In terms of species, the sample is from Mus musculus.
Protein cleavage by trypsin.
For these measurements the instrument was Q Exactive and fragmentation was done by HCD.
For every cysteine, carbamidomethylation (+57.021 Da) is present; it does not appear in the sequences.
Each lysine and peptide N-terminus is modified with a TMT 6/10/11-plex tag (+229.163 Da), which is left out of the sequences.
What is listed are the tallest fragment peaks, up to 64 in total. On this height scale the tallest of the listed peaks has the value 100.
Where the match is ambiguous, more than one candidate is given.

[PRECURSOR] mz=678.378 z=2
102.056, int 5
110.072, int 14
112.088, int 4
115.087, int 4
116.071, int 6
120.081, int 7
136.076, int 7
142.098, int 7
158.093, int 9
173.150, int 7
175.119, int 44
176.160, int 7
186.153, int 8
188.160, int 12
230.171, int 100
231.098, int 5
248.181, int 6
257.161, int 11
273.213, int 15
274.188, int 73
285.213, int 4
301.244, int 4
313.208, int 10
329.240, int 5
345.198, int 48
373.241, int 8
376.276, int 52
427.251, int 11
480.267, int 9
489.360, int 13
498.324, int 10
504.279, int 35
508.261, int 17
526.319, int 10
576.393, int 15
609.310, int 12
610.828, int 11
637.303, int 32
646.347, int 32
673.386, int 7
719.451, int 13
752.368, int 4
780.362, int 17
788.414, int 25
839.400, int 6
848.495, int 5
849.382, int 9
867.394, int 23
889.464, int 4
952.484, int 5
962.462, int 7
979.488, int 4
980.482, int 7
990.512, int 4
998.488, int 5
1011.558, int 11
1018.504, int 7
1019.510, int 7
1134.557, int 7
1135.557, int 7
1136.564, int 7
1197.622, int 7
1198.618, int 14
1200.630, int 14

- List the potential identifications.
  DYEE[Methyl]SIK
Estimated probability: 90%

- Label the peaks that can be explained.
  376.276  y1
489.360  y2
576.393  y3
719.451  y4
848.495  y5
1011.558  y6
345.198  b1
508.261  b2
637.303  b3
780.362  b4
867.394  b5
980.482  b6
849.382  b5-18
962.462  b6-18
480.267  a2
609.310  a3
752.368  a4
839.400  a5
952.484  a6
102.056  immonium E
136.076  immonium Y
230.171  cleaved tag

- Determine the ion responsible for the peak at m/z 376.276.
  At m/z 376.276 the ion is y1, which denotes the last residue (K), charge 1+.

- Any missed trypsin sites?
  No missed cleavages.

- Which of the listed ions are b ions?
  b1, b2, b3, b4, b5 and b6.

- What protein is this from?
  WD repeat and HMG-box DNA-binding protein 1 (Wdhd1, P59328), residues 741 to 747; the same sequence is also encoded elsewhere (other genes: 1).